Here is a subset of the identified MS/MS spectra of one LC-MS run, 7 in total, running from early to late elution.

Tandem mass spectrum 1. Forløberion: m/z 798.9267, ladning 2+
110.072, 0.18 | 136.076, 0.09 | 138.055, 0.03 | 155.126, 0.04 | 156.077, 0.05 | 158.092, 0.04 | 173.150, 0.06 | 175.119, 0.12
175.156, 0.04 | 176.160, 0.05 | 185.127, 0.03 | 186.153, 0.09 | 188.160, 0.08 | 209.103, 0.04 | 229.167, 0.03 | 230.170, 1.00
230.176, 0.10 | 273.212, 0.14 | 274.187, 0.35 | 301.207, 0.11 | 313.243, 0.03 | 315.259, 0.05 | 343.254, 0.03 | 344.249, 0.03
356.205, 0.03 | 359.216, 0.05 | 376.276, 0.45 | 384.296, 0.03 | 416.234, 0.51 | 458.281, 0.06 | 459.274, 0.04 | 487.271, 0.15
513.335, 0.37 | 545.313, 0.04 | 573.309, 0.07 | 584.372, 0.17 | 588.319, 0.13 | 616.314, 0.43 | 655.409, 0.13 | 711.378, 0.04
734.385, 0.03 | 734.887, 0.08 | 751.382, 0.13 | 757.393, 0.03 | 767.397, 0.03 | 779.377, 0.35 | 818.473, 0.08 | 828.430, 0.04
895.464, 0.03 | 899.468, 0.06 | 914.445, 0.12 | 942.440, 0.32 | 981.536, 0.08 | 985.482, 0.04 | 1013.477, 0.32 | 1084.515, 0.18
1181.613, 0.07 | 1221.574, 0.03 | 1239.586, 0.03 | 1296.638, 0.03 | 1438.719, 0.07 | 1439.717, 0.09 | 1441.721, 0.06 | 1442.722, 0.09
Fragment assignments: Imm-H = 110.072; Imm-Y = 136.076; internal AH = 209.103; whole tag = 230.170; a1 = 273.212; b1 = 301.207; y1 = 376.276; b2 = 416.234; a3 = 459.274; b3 = 487.271; y2 = 513.335; y3 = 584.372; a4 = 588.319; b4 = 616.314; y4 = 655.409; a5 = 751.382; b5 = 779.377; y5 = 818.473; a6 = 914.445; b6 = 942.440; y6 = 981.536; a7 = 985.482; b7 = 1013.477; b8 = 1084.515; y8 = 1181.613; b9 = 1221.574; y9 = 1296.638
Possible identities:
1) (+229.16)-ADAEYYAAHK(+229.16) (confident)
Molecular formula: C67[13C]8H111N15[15N]2O21 | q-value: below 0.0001 | Protein match: Erlin-1 (ERLIN1, O75477)

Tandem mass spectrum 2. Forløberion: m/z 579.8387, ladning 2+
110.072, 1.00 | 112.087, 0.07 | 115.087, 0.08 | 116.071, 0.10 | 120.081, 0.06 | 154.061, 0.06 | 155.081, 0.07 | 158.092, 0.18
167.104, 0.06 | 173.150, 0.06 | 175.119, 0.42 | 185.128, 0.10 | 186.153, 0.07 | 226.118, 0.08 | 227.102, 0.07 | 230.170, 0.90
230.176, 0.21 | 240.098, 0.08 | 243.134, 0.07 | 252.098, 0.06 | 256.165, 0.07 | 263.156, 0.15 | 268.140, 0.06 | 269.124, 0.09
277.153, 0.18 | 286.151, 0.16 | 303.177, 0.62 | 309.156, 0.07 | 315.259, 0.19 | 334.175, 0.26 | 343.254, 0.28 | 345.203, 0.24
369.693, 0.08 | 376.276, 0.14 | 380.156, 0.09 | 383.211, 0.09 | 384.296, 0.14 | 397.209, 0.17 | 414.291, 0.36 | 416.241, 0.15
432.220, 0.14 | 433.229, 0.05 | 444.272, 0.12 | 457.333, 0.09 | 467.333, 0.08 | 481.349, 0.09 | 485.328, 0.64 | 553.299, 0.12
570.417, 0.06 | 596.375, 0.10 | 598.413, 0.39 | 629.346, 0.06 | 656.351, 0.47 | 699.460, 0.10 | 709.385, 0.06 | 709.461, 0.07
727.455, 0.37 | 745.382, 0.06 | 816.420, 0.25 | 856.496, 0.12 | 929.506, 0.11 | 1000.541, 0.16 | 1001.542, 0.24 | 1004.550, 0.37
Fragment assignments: Imm-R-17 = 112.087; y1-17 = 158.092; y1 = 175.119; whole tag = 230.170; internal AAL = 256.165; y2-17 = 286.151; y2 = 303.177; a1 = 315.259; b1 = 343.254; b2 = 414.291; y3 = 432.220; a3 = 457.333; b3 = 485.328; a4 = 570.417; b4 = 598.413; a5 = 699.460; b5 = 727.455; y6 = 745.382; y7 = 816.420; b6 = 856.496
Possible identities:
1) (+229.16)-LAALEEQR (confident)
Molecular formula: C47[13C]4H88N13[15N]O16 | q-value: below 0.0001 | Protein match: Pescadillo homolog (PES1, O00541)

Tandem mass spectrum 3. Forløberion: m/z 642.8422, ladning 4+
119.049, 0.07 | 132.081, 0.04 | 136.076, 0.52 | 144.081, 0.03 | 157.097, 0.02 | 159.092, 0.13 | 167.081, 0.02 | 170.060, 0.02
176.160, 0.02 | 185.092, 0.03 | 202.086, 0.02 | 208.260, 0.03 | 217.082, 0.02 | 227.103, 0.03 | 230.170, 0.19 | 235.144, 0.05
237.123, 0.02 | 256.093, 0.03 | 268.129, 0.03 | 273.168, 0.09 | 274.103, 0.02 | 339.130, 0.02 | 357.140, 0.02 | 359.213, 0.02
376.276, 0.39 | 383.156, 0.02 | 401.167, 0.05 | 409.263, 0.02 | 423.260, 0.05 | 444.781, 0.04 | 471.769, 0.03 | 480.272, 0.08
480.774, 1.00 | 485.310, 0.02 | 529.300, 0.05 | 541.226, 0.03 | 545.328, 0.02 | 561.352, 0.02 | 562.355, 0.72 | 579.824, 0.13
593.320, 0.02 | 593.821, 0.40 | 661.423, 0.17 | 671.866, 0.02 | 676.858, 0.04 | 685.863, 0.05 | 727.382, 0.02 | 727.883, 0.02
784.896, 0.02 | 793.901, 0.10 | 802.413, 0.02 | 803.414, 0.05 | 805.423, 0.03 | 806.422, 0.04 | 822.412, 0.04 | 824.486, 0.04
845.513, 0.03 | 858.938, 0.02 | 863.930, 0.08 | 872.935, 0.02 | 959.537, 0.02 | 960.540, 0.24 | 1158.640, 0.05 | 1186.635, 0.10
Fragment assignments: Imm-Y = 136.076; internal PS-28 = 157.097; Imm-W = 159.092; internal PS-18 = 167.081; internal PS = 185.092; internal TD = 217.082; internal PE = 227.103; whole tag = 230.170; internal TDG-18 = 256.093; y2-17^2 = 273.168; internal TDG = 274.103; b1 = 359.213; y1 = 376.276; internal PSTD = 401.167; b3^2 = 423.260; b4-18^2 = 471.769; b4^2 = 480.774; b5^2 = 529.300; y2-17 = 545.328; y2 = 562.355; b6^2 = 593.821; y3 = 661.423; b8-18^2 = 676.858; b8^2 = 685.863; b9-18^2 = 727.382; b9-18^2 isotope = 727.883; b10-18^2 = 784.896; b10^2 = 793.901; b11^2 = 822.412; y4 = 824.486; b3 = 845.513; b12-18^2 = 863.930; b12^2 = 872.935; b4 = 960.540; a6 = 1158.640; b6 = 1186.635
Possible identities:
1) (+229.16)-EK(+229.16)EDPEPSTDGTYVWK(+229.16) (confident)
Molecular formula: C107[13C]12H181N22[15N]3O37 | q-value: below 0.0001 | Protein match: Prenylcysteine oxidase 1 (PCYOX1, Q9UHG3)

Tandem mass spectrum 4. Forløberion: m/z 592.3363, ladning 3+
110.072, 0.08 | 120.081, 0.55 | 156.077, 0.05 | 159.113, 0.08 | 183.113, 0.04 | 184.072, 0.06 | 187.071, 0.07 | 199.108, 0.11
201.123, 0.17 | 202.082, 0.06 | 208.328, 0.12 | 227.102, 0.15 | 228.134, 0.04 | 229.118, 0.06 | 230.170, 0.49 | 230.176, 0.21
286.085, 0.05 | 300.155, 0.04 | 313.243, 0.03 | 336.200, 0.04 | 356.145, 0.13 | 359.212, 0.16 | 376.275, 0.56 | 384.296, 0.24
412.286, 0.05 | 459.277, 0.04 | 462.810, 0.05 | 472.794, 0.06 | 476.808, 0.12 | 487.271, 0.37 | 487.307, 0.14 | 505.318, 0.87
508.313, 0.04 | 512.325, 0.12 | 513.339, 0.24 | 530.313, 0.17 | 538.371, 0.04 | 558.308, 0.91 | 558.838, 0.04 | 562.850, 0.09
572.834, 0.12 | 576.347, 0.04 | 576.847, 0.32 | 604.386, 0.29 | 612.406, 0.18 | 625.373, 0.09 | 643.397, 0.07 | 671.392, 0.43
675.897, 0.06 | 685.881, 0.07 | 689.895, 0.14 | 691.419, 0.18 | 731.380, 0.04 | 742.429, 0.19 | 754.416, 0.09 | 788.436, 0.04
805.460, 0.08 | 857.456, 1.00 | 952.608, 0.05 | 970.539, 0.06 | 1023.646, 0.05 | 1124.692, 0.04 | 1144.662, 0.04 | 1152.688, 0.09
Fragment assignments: internal NS-18 = 184.072; internal AD = 187.071; internal DL-28 = 201.123; internal NS = 202.082; internal LN = 228.134; internal DL = 229.118; whole tag = 230.170; internal LAD = 300.155; b1 = 359.212; y1 = 376.275; a2 = 459.277; b2 = 487.271; y2-18 = 487.307; y2 = 505.318; a3 = 530.313; b3 = 558.308; y3 = 604.386; a4 = 643.397; b4 = 671.392; y4 = 691.419; b5 = 742.429; y5-17 = 788.436; y5 = 805.460; b6 = 857.456; b7 = 970.539
Possible identities:
1) (+229.16)-EQALADLNSVEK(+229.16) (confident)
Molecular formula: C71[13C]8H133N17[15N]2O26 | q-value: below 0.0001 | Protein match: Transforming acidic coiled-coil-containing protein 2 (TACC2, O95359)

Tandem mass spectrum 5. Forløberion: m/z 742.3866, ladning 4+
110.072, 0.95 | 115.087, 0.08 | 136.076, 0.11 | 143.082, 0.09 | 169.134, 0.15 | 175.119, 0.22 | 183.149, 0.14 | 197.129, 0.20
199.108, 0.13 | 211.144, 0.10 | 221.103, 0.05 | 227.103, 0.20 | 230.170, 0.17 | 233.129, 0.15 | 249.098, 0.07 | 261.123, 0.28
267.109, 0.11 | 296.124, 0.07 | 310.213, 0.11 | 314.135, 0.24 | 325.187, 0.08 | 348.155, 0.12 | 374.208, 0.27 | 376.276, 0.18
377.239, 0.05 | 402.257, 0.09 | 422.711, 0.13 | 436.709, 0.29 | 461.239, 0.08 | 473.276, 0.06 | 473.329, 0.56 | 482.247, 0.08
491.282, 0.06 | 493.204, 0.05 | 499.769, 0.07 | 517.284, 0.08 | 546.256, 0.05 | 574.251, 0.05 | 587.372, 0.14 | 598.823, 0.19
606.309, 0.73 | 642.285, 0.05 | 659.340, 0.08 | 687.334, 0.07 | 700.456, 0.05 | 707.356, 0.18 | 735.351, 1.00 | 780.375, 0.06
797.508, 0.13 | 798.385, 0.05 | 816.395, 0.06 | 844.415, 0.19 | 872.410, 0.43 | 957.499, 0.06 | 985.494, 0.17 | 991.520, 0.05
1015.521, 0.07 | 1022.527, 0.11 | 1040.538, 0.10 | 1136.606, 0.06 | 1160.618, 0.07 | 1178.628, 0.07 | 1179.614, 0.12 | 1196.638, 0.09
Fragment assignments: Imm-H = 110.072; Imm-Y = 136.076; internal VP-28 = 169.134; y1 = 175.119; internal IP-28 = 183.149; internal VP = 197.129; internal PE-28 = 199.108; internal IP = 211.144; internal PE = 227.103; whole tag = 230.170; internal PY-28 = 233.129; internal EH-18 = 249.098; internal PY = 261.123; internal EH = 267.109; internal PES-18 = 296.124; internal LVP = 310.213; internal PES = 314.135; internal SPY = 348.155; internal PYL = 374.208; b1 = 377.239; y3 = 402.257; b5^2 = 436.709; internal SPYL = 461.239; internal PYLV = 473.276; b2 = 491.282; y4 = 517.284; internal PESPY = 574.251; y11^2 = 598.823; b3 = 606.309; internal PSDDAR = 642.285; internal PESPYL = 687.334; a4 = 707.356; b4 = 735.351; y7-18 = 798.385; y7 = 816.395; a5 = 844.415; b5 = 872.410; a6 = 957.499; b6 = 985.494; y18^2 = 991.520; y11-18 = 1178.628; y11-17 = 1179.614; y11 = 1196.638
Possible identities:
1) (+229.16)-FNDEHIPESPYLVPVIAPSDDARR (confident)
Molecular formula: C130[13C]4H205N34[15N]O41 | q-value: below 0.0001 | Protein match: Filamin-B (FLNB, O75369)

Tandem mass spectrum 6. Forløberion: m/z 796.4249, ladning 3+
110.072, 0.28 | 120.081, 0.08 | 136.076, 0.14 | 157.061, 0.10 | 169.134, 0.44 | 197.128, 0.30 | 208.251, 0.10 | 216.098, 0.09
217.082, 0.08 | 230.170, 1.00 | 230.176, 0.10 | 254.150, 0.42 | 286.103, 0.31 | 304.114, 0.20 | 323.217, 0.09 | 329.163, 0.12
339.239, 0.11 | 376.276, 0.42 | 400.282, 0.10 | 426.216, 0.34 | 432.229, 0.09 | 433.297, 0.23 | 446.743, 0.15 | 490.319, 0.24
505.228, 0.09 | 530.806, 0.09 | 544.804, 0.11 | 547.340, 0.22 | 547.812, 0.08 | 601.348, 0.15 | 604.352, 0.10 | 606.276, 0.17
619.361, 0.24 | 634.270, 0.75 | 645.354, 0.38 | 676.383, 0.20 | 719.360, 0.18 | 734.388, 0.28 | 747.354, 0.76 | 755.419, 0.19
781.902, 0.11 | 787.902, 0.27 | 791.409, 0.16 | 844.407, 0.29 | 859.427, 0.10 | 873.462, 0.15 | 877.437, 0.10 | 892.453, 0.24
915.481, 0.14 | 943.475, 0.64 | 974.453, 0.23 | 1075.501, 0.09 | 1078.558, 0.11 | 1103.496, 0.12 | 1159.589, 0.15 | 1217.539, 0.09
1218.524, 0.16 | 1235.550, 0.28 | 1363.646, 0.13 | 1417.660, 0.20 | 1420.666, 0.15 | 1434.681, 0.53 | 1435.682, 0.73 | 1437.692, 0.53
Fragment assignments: whole tag = 230.170; internal PVG = 254.150; y1 = 376.276; y2 = 433.297; b2 = 505.228; y3 = 547.340; a3 = 606.276; b3 = 634.270; y4 = 676.383; a4 = 719.360; b4 = 747.354; y5 = 791.409; b5 = 844.407; y6 = 892.453; a6 = 915.481; b6 = 943.475; y8 = 1078.558
Possible identities:
1) (+229.16)-DC(+57.02)EIPVPVGISVTDENGK(+229.16) (confident)
Molecular formula: C97[13C]8H173N23[15N]2O35S | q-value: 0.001 | Protein match: GTP-binding protein 10 (GTPBP10, A4D1E9)

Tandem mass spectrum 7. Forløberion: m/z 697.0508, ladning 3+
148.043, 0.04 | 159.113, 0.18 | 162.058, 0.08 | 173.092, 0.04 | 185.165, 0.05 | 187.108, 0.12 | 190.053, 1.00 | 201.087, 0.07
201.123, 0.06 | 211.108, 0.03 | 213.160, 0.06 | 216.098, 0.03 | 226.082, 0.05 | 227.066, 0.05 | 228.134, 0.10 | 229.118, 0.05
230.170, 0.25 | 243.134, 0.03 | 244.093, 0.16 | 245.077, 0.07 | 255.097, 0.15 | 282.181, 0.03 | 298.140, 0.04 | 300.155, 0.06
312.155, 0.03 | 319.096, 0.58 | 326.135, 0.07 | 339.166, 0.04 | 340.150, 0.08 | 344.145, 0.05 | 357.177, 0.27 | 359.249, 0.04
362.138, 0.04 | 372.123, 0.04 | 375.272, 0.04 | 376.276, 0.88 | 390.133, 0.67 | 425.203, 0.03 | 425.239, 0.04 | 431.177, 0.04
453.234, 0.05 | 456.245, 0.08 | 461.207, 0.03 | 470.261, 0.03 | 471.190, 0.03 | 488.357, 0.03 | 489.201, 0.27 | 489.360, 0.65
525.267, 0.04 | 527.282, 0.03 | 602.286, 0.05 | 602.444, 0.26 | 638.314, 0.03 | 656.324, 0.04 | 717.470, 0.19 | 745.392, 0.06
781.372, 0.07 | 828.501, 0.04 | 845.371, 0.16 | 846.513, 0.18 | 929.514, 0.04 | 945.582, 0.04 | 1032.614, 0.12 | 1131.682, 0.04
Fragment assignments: internal VS-28 = 159.113; a1 = 162.058; internal EA-28 = 173.092; internal VL-28 = 185.165; internal VS = 187.108; b1 = 190.053; internal EA = 201.087; internal VE-28 = 201.123; internal VE-18 = 211.108; internal VL = 213.160; internal NE-28 = 216.098; internal NE-18 = 226.082; internal ED-18 = 227.066; internal LN = 228.134; internal VE = 229.118; whole tag = 230.170; internal EL = 243.134; internal NE = 244.093; internal ED = 245.077; b2-64 = 255.097; internal EAV = 300.155; b2 = 319.096; b3-64 = 326.135; internal LNE-18 = 339.166; internal VED = 344.145; internal LNE = 357.177; y1-17 = 359.249; a3 = 362.138; b3-18 = 372.123; y1 = 376.276; b3 = 390.133; b4-64 = 425.203; internal SVED = 431.177; internal VLNE = 456.245; a4 = 461.207; internal LNEL = 470.261; b4-18 = 471.190; b4 = 489.201; y2 = 489.360; b5 = 602.286; y3 = 602.444; y4 = 717.470; b7-64 = 781.372; y5-18 = 828.501; b7 = 845.371; y5 = 846.513; y6 = 945.582; y7 = 1032.614; y8 = 1131.682
Possible identities:
1) (+42.01)-M(+15.99)EAVLNELVSVEDLLK(+229.16) (confident)
Molecular formula: C89[13C]4H158N19[15N]O31S | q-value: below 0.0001 | Protein match: Mitochondrial fission 1 protein (FIS1, Q9Y3D6)

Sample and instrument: This sample is of Homo sapiens origin. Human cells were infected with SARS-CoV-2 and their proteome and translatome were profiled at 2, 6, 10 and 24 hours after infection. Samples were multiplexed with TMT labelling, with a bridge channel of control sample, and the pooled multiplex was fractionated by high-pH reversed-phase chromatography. Methanol/chloroform precipitation, urea lysis, LysC/trypsin digestion, C18 SepPak desalting, TMT labelling, pooling, high-pH reversed-phase fractionation (8 fractions); Q Exactive HF. Sample details: run type: fraction series; material: cells; fraction: 3. The digestion used trypsin. The measurements used Q Exactive HF as the mass spectrometer and HCD for fragmentation.